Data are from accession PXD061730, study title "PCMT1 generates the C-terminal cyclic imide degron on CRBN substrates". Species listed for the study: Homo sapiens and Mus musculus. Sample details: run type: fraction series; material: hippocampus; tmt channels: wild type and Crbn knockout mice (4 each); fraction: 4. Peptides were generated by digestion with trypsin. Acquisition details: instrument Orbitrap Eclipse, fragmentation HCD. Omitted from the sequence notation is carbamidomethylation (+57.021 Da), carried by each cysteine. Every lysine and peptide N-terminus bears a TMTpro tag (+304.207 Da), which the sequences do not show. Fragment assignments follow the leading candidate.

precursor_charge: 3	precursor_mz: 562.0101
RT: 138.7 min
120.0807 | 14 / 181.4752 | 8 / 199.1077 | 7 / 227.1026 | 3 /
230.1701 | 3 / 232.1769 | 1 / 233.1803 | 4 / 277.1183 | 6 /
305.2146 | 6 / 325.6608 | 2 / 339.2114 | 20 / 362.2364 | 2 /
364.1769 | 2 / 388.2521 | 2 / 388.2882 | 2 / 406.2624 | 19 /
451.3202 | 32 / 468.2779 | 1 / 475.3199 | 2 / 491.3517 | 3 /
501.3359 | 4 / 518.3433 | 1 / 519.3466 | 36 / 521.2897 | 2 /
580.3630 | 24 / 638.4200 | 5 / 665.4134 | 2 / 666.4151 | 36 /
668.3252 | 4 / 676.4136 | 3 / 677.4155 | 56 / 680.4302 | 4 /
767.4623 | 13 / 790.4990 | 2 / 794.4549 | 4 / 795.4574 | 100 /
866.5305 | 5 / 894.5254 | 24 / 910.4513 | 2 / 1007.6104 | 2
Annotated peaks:
b4	795.4574
y3	677.4155
b3	666.4151
b2	519.3466
y1	451.3202
y2	580.3630
b5	894.5254
y3^2	339.2114
b1	406.2624
F immonium	120.0807
a4	767.4623
int PE-CO	199.1077
cleaved tag	305.2146
int FE	277.1183
a5	866.5305
a3	638.4200
b2-H2O	501.3359
a2	491.3517
int PE	227.1026
y4	790.4990
b6	1007.6104
Plausible peptides: {"TIFEVLPEK": "confident, 99%"}
Modifications: only the fixed ones | Theoretical neutral mass: 1683.0104 Da | Error: -1.1 ppm | Bonds covered: 8 of 8 | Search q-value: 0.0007 | Neutral mass: 1683.008 Da | Cleavage: one end was not made by the enzyme | Order not fixed by the main ion series: none